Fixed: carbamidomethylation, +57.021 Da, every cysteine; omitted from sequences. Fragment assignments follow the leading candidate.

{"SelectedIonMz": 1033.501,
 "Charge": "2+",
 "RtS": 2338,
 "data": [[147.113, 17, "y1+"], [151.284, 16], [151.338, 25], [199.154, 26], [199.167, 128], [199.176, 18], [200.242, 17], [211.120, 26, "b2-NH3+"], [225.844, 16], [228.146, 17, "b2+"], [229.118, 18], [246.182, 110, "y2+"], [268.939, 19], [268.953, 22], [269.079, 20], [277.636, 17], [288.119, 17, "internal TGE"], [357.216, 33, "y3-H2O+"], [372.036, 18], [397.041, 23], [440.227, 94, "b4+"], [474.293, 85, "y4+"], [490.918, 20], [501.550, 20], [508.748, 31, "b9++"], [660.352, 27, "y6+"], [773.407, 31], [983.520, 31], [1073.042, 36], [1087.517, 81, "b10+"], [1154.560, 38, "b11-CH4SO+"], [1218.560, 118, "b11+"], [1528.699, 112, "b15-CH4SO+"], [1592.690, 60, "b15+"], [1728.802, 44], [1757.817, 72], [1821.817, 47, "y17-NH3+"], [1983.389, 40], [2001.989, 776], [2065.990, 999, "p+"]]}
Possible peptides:
- ARPDTM(ox)INTAMSTGEVEVK - confident
Chemical formula: C84H144N24O32S2
Calculated monoisotopic mass: 2064.9820 Da
Share of listed intensity explained: 57%
Bond coverage: 9 of 18
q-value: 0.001
Source protein: Aspartate--tRNA ligase (aspS, A0A0B7GXJ0)
Observed mass: 2064.987 Da
Order taken from the database: A1-R2, P3-D4, T5-T9, S12-T13, G14-E15, V16-E17

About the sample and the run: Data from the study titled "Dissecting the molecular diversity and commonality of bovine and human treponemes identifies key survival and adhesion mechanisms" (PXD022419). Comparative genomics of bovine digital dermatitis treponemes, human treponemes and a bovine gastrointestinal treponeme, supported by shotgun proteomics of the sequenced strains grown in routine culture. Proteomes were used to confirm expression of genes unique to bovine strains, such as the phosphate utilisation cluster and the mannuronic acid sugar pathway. Sample conditions: organism: Treponema phagedenis; material: cell pellet. The peptides come from proteins digested with trypsin. Tandem mass spectra were obtained on Q Exactive.